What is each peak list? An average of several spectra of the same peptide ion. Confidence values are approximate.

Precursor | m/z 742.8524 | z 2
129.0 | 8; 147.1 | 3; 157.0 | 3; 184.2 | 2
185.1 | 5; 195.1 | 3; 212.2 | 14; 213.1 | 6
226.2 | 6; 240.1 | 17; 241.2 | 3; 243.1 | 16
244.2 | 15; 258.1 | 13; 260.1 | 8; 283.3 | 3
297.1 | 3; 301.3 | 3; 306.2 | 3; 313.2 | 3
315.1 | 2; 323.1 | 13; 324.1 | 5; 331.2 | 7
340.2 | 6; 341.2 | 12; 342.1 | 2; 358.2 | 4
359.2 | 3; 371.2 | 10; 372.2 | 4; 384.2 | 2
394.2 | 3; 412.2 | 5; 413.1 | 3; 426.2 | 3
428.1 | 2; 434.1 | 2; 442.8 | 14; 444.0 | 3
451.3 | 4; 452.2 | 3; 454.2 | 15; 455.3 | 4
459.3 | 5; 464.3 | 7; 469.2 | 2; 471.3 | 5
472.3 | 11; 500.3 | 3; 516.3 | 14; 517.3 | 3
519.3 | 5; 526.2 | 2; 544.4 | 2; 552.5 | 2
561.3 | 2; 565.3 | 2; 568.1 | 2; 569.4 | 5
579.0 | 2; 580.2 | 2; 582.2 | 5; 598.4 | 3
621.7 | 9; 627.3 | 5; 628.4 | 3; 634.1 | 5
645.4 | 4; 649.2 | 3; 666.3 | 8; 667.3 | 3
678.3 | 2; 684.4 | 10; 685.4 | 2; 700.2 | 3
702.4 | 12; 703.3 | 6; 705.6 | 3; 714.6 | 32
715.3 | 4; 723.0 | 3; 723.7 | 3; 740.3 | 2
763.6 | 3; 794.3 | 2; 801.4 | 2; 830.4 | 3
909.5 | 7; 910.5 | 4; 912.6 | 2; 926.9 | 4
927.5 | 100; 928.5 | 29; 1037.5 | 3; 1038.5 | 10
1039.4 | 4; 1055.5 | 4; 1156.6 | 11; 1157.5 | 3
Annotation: 147.1 = y1 +K; 244.2 = y2 +P; 331.2 = y3 +S; 459.3 = y5 +GA; 516.3 = y6 +G; 645.4 = y7 +E; 323.1 = y7++; 702.4 = y8 +G; 830.4 = y9 +Q; 927.5 = y10 +P; 1156.6 = y12 +TQ; 226.2 = y2-H2O; 313.2 = y3-H2O; 684.4 = y8-H2O; 909.5 = y10-H2O; 1037.5 = y11-H2O; 1038.5 = y11-NH3; 412.2 = b4-H2O; 517.3 = y6 13C; 685.4 = y8-H2O 13C; 703.3 = y8 13C; 928.5 = y10 13C; 1039.4 = y11-NH3 13C; 1157.5 = y12 13C
Top hit: AEQTQPQGEGGASPK (high, 99%)
Modifications: none; Matched intensity: 42%; Bond coverage: 10 of 14; Order taken from the database: A1-Q3, T4-Q5, G11-A12

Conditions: The sample was sourced from Zea mays. Ion dissociation was performed by HCD. Fragment tolerance: 0.5 m/z.